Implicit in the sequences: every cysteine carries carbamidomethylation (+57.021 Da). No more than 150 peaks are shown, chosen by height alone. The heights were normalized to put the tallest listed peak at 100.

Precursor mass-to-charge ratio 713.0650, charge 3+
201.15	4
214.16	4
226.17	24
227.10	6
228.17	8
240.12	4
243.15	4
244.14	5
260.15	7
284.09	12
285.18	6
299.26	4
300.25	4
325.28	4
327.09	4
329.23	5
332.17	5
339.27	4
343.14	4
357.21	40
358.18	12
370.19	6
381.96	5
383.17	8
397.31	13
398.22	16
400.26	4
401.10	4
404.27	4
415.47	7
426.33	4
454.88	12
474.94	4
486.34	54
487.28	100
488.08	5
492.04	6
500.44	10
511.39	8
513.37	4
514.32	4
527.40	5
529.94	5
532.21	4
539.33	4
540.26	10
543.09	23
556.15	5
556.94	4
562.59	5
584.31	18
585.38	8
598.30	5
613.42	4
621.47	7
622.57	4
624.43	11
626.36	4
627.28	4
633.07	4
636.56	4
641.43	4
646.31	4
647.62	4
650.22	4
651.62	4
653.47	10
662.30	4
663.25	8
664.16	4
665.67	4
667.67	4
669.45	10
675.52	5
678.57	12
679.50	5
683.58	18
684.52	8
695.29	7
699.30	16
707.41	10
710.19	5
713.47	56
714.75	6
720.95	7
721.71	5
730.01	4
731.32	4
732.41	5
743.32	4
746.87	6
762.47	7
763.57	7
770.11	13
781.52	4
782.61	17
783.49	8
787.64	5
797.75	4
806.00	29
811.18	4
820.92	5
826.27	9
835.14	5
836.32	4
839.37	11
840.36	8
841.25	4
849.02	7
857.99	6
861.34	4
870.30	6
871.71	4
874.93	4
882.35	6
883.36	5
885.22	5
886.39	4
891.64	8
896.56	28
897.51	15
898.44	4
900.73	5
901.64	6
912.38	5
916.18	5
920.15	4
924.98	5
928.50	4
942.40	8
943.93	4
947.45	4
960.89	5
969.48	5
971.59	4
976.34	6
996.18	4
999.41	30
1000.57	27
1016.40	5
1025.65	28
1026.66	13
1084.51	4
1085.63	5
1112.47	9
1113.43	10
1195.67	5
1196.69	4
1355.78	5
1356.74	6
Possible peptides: {"IIRGVNECGIEGGVVGGIPKL": "very strong"}
Molecular formula: C93H161N27O28S; Bonds covered: 13 of 20; Organism: Caenorhabditis elegans; Measured neutral mass: 2136.173 Da
Fragment assignments: y(2) at 260.15, y(3) at 357.21, y(5) at 527.40, y(6) at 584.31, y(7) at 683.58, y(8) at 782.61, y(9) at 839.37, y(10) at 896.56, y(11) at 1025.65, y(13) at 1195.67, b(5) at 539.33, b(6) at 653.47, b(8) at 942.40, b(9) at 999.41, b(9)++ at 500.44, b(10) at 1112.47, b(16)++ at 806.00, y(14)++ or b(13)++ at 678.57, parent-H2O+++ at 707.41, y(3) iso1 at 358.18, y(6) iso1 at 585.38, y(7) iso1 at 684.52, y(8) iso1 at 783.49, y(10) iso1 at 897.51, y(11) iso1 at 1026.66, y(13) iso1 at 1196.69

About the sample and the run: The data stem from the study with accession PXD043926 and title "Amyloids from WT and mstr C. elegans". Sample from Caenorhabditis elegans. Sample details: strain: N2; genotype: wild type; material: whole worms; time: young adult; extract: amyloid enrichment (water-recovered, NaCl-precipitated insoluble fraction). Digestion: trypsin. MS2 spectra: HCD, acquired on Orbitrap Fusion Lumos. Fragment tolerance: 0.5 m/z.